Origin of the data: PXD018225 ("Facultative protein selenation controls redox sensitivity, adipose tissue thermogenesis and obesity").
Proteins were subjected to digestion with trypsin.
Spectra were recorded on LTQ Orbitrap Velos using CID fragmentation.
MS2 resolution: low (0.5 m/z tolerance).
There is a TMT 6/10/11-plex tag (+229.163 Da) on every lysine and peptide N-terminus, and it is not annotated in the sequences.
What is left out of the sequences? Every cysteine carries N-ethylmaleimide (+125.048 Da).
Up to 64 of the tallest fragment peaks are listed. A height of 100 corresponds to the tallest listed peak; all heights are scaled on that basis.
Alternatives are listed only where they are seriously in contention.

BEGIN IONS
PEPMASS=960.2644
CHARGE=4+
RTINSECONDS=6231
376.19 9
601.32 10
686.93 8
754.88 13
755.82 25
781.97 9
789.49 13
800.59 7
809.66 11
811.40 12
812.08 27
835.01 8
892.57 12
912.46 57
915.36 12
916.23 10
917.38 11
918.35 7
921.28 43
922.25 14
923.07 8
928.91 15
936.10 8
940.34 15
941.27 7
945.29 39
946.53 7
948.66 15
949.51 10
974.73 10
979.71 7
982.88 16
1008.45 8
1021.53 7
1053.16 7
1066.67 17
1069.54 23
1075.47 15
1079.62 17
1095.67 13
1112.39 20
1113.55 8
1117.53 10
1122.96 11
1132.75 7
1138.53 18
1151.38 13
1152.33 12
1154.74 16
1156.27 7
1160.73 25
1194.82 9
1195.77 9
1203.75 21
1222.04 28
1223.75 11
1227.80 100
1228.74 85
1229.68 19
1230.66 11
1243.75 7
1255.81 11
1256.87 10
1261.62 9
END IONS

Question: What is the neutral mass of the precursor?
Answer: Take the m/z, subtract 1.00728, multiply what remains by 4, and you get 3837.028 Da.

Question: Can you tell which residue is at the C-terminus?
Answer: The residue is lysine (K).

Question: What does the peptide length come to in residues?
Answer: Number of residues: 24.

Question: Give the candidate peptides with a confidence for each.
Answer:
#1 ELESQVSCLEKETSELKEAMEQQK (high)

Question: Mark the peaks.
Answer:
mz,ion
376.19,y1
601.32,b3
781.97,y9++
892.57,y5
915.36,b6 or b11++
1008.45,y19+++
1021.53,b13-H2O++
1075.47,y7-NH3
1138.53,b15++

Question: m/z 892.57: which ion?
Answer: The annotation at m/z 892.57 is y5, which stands for the last 5 residues (MEQQK), charge 1+.

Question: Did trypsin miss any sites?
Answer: 2 skipped, after K11 and K17.

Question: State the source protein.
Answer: Ribosome-binding protein 1 (Rrbp1, Q99PL5), residues 1191 to 1214.

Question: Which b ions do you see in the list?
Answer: b3 and b15.